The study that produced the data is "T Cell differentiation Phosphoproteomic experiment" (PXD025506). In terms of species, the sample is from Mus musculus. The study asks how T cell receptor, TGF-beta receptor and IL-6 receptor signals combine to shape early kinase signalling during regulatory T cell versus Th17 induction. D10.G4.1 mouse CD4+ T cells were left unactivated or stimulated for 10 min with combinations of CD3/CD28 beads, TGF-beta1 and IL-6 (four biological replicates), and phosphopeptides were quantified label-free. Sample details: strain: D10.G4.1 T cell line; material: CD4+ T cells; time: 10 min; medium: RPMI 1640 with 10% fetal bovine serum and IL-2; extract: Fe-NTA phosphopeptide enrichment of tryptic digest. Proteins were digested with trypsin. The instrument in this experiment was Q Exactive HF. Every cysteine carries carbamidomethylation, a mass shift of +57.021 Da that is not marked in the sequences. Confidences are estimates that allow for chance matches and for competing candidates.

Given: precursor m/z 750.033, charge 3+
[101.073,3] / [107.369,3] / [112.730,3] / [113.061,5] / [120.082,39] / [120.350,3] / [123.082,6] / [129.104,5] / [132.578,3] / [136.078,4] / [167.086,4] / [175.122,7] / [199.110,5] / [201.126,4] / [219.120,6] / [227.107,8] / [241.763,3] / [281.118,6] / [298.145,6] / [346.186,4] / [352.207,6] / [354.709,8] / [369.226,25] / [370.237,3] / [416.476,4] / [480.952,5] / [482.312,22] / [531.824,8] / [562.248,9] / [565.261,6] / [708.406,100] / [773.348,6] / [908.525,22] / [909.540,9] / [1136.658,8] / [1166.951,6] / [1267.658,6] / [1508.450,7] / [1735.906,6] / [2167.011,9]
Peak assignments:
| m/z | ion |
|---|---|
| 101.073 | Imm-Q |
| 175.122 | y1 |
| 201.126 | IS internal |
| 219.120 | a2 |
| 346.186 | b3 |
| 352.207 | y3-NH3 |
| 354.709 | y6++ |
| 369.226 | y3 |
| 482.312 | y4 |
| 562.248 | b5-H3PO4 |
| 708.406 | y6 |
| 773.348 | b7-H3PO4 |
| 908.525 | y8 |
| 1136.658 | y10 |
| 1735.906 | y15 |
Possible identities:
  M[Oxidation]VVS[Phospho]M[Oxidation]PNLQDISLPELPPR (90%)
Mods: oxidation on M1, phosphorylation on S4 and oxidation on M5; Formula: C94H159N24O33PS2; Theoretical neutral mass: 2247.0680 Da; Species: Mus musculus; Measured neutral mass: 2247.077 Da